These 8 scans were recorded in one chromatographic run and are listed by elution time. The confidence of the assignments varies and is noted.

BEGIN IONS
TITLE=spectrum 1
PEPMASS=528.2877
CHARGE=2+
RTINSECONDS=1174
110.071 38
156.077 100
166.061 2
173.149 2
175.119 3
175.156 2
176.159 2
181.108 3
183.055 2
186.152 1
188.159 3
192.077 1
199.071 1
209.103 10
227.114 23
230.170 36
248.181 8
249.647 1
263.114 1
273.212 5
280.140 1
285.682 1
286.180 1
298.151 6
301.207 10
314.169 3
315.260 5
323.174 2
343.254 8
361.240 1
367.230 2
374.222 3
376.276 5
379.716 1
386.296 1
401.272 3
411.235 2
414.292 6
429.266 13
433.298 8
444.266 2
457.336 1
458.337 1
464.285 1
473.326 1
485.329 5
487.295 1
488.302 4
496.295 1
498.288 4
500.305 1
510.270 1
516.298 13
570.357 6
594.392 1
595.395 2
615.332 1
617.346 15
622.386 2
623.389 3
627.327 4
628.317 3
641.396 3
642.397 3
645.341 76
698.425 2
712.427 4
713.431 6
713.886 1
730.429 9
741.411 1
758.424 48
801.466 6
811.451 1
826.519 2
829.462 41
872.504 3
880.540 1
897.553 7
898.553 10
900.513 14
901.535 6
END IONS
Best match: [TMT6plex]-AQSELAAH
How sure: very strong
Runners-up: none close
Precursor error: -0.2 ppm | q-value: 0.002 | Stretches of unproven order: none
Fragment matches:
H immonium: 110.071
y1: 156.077
y2-H2O: 209.103
y2: 227.114
whole tag: 230.170
a1: 273.212
y3-H2O: 280.140
y3: 298.151
b1: 301.207
ELA internal: 314.169
a2: 401.272
y4: 411.235
b2: 429.266
a3: 488.302
b3-H2O: 498.288
b3: 516.298
a4: 617.346
b4-H2O: 627.327
b4-NH3: 628.317
b4: 645.341
a5: 730.429
b5: 758.424
a6: 801.466
b6-H2O: 811.451
b6: 829.462

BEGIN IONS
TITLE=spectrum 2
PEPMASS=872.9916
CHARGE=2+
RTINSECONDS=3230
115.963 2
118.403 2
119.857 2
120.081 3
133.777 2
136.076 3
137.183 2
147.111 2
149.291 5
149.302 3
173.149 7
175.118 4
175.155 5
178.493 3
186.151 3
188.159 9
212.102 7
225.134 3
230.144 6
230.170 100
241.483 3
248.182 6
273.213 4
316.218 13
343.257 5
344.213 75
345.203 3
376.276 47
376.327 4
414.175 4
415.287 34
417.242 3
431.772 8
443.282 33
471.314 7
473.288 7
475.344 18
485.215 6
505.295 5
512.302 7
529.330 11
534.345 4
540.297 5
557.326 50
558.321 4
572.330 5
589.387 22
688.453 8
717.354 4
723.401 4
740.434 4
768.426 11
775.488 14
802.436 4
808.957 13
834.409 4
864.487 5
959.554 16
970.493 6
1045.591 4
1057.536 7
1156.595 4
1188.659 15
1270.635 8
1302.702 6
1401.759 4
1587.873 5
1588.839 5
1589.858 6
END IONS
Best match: [TMT6plex]-NVNPNW[Oxidation]SVNVK[TMT6plex]
How sure: moderate
Runners-up: none close
Fragment matches:
NP internal: 212.102
whole tag: 230.170
a1: 316.218
b1: 344.213
y1: 376.276
PNW[Oxidation] internal: 414.175
a2: 415.287
b2: 443.282
y2: 475.344
a3: 529.330
b3-NH3: 540.297
b3: 557.326
y3: 589.387
y4: 688.453
b5: 768.426
y5: 775.488
y6-H2O: 959.554
b6: 970.493
b7: 1057.536
b8: 1156.595
y8: 1188.659
b9: 1270.635
y9: 1302.702
y10: 1401.759

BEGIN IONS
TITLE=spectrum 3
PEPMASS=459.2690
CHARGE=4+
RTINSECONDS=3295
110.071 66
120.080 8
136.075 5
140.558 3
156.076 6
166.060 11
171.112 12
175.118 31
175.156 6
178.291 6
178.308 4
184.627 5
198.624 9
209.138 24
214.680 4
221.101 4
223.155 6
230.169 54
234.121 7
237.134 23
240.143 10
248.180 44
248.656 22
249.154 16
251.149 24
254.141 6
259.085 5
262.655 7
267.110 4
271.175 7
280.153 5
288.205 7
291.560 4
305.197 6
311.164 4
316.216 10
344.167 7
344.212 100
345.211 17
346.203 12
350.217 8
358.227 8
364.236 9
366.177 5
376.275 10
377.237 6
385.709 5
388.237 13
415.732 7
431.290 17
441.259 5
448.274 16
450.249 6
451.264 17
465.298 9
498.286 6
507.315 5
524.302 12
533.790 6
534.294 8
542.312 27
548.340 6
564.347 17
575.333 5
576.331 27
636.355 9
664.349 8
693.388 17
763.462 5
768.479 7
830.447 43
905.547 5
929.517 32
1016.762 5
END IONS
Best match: [TMT6plex]-NPTILHVHELYIR
How sure: very strong
Runners-up: none close
Precursor error: +0.3 ppm | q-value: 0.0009 | Stretches of unproven order: none
Fragment matches:
H immonium: 110.071
Y immonium: 136.075
y1: 175.118
HV-CO internal: 209.138
LH-CO internal: 223.155
whole tag: 230.169
HV internal: 237.134
LH internal: 251.149
HE internal: 267.110
y2-NH3: 271.175
y2: 288.205
a1: 316.216
b1: 344.212
LHV internal: 350.217
VHE internal: 366.177
y6++: 415.732
b2: 441.259
y3: 451.264
b3-H2O: 524.302
y8++: 533.790
y8++ 13C: 534.294
b3: 542.312
y4: 564.347
y5: 693.388
b5: 768.479
y6: 830.447
y7: 929.517

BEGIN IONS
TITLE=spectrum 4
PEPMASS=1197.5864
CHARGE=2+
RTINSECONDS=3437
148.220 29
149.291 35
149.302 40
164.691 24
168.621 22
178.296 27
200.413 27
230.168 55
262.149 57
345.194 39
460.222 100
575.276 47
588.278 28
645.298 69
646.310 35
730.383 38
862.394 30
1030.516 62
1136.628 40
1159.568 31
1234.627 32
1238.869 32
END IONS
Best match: [TMT6plex]-DDQGILYEAEPTSAVPSESR selected as M+1
How sure: strong
Runners-up: none close
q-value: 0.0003 | From protein: Serine/threonine-protein kinase VRK3 (Vrk3, Q8K3G5) | Protein's organism: Mus musculus | Stretches of unproven order: I5-A9, P11-V15, P16-E18, S19-R20
Fragment matches:
whole tag: 230.168
y2: 262.149
b1: 345.194
b2: 460.222
y5: 575.276
b3: 588.278
b4: 645.298
y10: 1030.516
y11: 1159.568
b9: 1234.627

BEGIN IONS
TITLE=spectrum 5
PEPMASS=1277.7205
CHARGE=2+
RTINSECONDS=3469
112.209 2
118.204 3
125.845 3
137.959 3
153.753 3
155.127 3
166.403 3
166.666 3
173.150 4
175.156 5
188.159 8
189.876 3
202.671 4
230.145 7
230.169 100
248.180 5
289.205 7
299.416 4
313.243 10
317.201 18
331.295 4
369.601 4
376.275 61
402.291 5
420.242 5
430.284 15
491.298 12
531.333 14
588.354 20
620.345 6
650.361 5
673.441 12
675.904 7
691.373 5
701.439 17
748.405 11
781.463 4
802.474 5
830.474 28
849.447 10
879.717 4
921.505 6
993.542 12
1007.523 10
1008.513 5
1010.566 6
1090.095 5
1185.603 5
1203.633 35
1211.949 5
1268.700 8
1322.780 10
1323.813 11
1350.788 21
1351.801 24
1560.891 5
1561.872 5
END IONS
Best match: [TMT6plex]-SLTGIEYK[TMT6plex]PVSATGAEDK[TMT6plex] selected as M+1
How sure: very strong
Runners-up: none close
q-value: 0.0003 | From protein: Bifunctional glutamate/proline--tRNA ligase (Eprs1, Q8CGC7) | Protein's organism: Mus musculus | Stretches of unproven order: P9-V10, S11-A12
Fragment matches:
whole tag: 230.169
a1: 289.205
b1: 317.201
y1: 376.275
a2: 402.291
b2: 430.284
y2: 491.298
b3: 531.333
b4: 588.354
y3: 620.345
a5: 673.441
y4: 691.373
b5: 701.439
y5: 748.405
b6: 830.474
y6: 849.447
b7: 993.542
y8: 1007.523
y10: 1203.633
parent-NH3++: 1268.700
b8: 1350.788
b8 13C: 1351.801
y11: 1560.891

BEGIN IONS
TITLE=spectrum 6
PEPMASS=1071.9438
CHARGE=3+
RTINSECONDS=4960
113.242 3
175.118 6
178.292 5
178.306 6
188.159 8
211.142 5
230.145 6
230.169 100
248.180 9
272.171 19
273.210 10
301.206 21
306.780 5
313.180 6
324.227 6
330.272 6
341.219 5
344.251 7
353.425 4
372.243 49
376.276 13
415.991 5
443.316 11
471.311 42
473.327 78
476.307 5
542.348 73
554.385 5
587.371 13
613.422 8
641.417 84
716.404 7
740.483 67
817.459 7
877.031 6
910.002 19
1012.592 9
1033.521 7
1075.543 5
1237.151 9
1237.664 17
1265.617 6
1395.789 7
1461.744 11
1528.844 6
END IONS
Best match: [TMT6plex]-AAVAVVPLLSEDK[TMT6plex]PVTMSETENPK[TMT6plex] selected as M+1
How sure: very strong
Runners-up: none close
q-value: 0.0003 | From protein: Zinc finger CCCH domain-containing protein 11A (Zc3h11a, Q6NZF1) | Protein's organism: Mus musculus | Stretches of unproven order: P7-L9, S10-D12, P14-V15, T16-E19
Fragment matches:
PL internal: 211.142
whole tag: 230.169
a1: 273.210
b1: 301.206
PLL internal: 324.227
AVAV internal: 341.219
a2: 344.251
b2: 372.243
y1: 376.276
a3: 443.316
b3: 471.311
y2: 473.327
b4: 542.348
K[TMT6plex]PV internal: 554.385
y3: 587.371
a5: 613.422
b5: 641.417
y4: 716.404
b6: 740.483
y5: 817.459
y12++: 910.002
y15++: 1075.543
y18++: 1237.151
y9: 1265.617
y11: 1461.744

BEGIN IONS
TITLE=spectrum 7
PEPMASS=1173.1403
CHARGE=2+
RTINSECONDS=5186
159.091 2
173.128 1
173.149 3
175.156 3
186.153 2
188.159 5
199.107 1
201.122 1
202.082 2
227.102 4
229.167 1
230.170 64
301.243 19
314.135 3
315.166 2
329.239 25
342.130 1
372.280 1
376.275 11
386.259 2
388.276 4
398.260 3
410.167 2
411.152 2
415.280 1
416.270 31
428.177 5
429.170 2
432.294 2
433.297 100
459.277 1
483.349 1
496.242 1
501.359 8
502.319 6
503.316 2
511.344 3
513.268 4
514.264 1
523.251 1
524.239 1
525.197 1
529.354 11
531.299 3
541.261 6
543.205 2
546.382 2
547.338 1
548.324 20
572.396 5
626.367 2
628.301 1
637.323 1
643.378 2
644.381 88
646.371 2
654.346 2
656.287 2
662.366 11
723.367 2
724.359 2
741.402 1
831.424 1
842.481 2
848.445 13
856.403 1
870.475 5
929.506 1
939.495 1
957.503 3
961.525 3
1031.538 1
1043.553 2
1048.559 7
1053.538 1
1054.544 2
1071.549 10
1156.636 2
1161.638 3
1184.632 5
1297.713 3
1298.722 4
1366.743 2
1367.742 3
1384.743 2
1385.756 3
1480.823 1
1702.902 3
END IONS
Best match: [TMT6plex]-VSIDPESNIISIWNN[Deamidated]GK[TMT6plex]
How sure: very strong
Runners-up: none close
Precursor error: -0.8 ppm | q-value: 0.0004 | Stretches of unproven order: P5-E6
Fragment matches:
W immonium: 159.091
SI-CO internal: 173.128
PE-CO internal: 199.107
SI internal: 201.122
SN internal: 202.082
PE internal: 227.102
whole tag: 230.170
a1: 301.243
PES internal: 314.135
SNI internal: 315.166
b1: 329.239
DPE internal: 342.130
y1: 376.275
a2: 388.276
b2-H2O: 398.260
b2: 416.270
PESN internal: 428.177
y2: 433.297
a3: 501.359
b3-H2O: 511.344
b3: 529.354
y3-NH3: 531.299
PESNI internal: 541.261
y3: 548.324
b4-H2O: 626.367
b4: 644.381
PESNII internal: 654.346
y4: 662.366
y5-NH3: 831.424
a6: 842.481
y5: 848.445
b6: 870.475
a7: 929.506
b7-H2O: 939.495
b7: 957.503
y6: 961.525
y7-NH3: 1031.538
a8: 1043.553
y7: 1048.559
b8-H2O: 1053.538
b8: 1071.549
a9: 1156.636
y8: 1161.638
b9: 1184.632
b10: 1297.713
b10 13C: 1298.722
b11-H2O: 1366.743
b11-H2O 13C: 1367.742
b11: 1384.743
b11 13C: 1385.756

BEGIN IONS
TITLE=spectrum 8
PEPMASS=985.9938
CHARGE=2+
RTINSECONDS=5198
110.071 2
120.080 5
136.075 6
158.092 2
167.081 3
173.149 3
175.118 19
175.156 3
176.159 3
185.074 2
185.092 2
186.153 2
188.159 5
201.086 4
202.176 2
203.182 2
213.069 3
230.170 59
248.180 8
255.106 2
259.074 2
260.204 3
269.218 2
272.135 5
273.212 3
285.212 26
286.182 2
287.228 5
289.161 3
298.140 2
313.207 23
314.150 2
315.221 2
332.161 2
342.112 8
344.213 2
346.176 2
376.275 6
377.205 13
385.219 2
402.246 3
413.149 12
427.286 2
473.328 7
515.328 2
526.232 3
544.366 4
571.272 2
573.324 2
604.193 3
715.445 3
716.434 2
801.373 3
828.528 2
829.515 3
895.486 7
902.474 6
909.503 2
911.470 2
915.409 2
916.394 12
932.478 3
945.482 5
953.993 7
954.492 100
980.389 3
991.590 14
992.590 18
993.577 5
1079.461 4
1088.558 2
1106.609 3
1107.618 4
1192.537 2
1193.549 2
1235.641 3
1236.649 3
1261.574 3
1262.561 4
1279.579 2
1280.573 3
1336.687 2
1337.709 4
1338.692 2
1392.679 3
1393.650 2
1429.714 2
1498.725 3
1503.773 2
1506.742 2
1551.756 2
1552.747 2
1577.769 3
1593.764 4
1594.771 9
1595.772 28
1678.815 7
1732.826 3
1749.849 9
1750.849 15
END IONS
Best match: unassigned

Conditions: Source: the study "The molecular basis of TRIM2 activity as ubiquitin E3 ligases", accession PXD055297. The study covers Homo sapiens and Mus musculus. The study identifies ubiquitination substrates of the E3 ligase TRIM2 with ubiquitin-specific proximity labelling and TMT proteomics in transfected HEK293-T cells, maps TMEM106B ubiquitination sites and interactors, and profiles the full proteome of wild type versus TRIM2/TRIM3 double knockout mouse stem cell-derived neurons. The sample: method: TMT isobaric labelling, high pH reversed-phase fractionation, nanoLC-MS/MS DDA; fraction: fraction 3. The protease here was trypsin. These are HCD spectra.